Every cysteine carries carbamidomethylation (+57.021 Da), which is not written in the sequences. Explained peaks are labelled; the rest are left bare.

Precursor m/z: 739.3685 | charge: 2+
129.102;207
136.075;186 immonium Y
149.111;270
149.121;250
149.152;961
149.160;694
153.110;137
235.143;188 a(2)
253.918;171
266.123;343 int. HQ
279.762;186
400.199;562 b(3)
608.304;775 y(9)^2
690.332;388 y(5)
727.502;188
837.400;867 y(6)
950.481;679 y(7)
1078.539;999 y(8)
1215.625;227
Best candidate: YVHQLFSQHYR - near certain, 99%
PTMs: none; Elemental formula: C69H96N20O17; Calculated mass: 1476.7262 Da; Mass error: -2.6 ppm; Explained intensity: 60%; Bonds covered: 5 of 10; Protein's organism: Homo sapiens; Residues the ladder does not order: Y1-V2, S7-R11

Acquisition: Organism: Homo sapiens. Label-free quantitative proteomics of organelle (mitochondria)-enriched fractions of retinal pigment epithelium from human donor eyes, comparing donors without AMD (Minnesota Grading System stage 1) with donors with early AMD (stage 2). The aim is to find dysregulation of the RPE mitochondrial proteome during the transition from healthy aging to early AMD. Proteolysis: trypsin. Recorded on Orbitrap Fusion Lumos.